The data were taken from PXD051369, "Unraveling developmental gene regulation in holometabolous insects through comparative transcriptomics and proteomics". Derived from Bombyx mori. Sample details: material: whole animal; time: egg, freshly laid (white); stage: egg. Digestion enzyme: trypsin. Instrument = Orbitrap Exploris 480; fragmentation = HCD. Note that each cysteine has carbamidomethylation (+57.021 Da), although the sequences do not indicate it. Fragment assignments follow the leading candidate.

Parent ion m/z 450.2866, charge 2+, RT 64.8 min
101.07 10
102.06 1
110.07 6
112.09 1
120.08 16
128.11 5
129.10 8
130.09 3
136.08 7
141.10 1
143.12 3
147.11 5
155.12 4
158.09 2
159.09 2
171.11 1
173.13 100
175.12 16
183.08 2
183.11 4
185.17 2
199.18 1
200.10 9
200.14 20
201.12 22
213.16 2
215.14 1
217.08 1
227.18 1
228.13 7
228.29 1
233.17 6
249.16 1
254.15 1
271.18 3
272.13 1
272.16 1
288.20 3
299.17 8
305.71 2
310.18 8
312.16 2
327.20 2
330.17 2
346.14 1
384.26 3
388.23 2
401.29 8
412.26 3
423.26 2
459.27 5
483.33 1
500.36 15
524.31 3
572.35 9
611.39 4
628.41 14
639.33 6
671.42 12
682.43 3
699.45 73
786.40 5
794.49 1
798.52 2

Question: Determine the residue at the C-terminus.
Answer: Arginine (R)

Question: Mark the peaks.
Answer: y1 (175.12) | y2 (288.20) | y3 (401.29) | y4 (500.36) | y5 (628.41) | y6 (699.45) | y7 (798.52) | b2 (201.12) | b3 (272.16) | y1-NH3 (158.09) | y2-NH3 (271.18) | y3-NH3 (384.26) | y4-NH3 (483.33) | y5-NH3 (611.39) | y6-NH3 (682.43) | b2-H2O (183.11) | b3-H2O (254.15) | a2 (173.13) | int VA-CO (143.12) | int VA (171.11) | int VL-CO (185.17) | int LI-CO (199.18) | int AQ (200.10) | int QV-CO (200.14) | int VL (213.16) | int LI (227.18) | int QV (228.13) | int VAQ (299.17) | int AQVL (412.26) | immonium Q (101.07) | immonium R-NH3 (112.09)

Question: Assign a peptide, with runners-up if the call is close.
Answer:
#1 TVAQVLIR 0.99

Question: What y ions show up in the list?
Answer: y1, y2, y3, y4, y5, y6 and y7.

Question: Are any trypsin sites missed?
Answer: Missed cleavages: none.